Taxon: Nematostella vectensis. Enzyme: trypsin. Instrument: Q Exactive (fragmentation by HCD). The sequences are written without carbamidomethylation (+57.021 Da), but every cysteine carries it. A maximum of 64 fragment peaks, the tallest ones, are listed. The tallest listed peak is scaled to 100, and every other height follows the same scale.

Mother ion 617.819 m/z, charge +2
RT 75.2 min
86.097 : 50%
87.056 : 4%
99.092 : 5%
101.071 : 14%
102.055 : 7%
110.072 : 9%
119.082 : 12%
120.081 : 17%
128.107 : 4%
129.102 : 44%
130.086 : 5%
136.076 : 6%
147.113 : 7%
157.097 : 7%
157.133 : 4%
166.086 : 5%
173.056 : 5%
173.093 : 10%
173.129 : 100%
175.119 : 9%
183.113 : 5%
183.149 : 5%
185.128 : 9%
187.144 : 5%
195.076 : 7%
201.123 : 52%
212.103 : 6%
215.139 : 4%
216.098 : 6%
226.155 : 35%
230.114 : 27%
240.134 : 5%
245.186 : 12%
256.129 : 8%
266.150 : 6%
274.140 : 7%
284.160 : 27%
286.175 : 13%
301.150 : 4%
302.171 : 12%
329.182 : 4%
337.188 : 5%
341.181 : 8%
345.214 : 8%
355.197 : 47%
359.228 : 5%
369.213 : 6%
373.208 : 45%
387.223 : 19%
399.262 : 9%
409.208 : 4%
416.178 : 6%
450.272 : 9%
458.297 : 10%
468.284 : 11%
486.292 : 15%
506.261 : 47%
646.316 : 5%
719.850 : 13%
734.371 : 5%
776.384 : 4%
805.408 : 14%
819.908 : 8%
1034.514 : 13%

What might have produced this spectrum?
#1 TVTQADLPKDF	99%

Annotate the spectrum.
Imm-L/I at 86.097 | Imm-Q at 101.071 | Imm-F at 120.081 | y1 at 166.086 | a2 at 173.129 | b2-H2O at 183.113 | b2 at 201.123 | b3-H2O at 284.160 | int TQA at 301.150 | b3 at 302.171 | int VTQ at 329.182 | int PKD at 341.181 | y3 at 409.208 | int TQAD at 416.178 | y4 at 506.261 | y6 at 734.371 | y7 at 805.408 | y9 at 1034.514

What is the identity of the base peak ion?
Assignment for m/z 173.129: a2, i.e. the first 2 residues (TV), charge 1+, minus CO.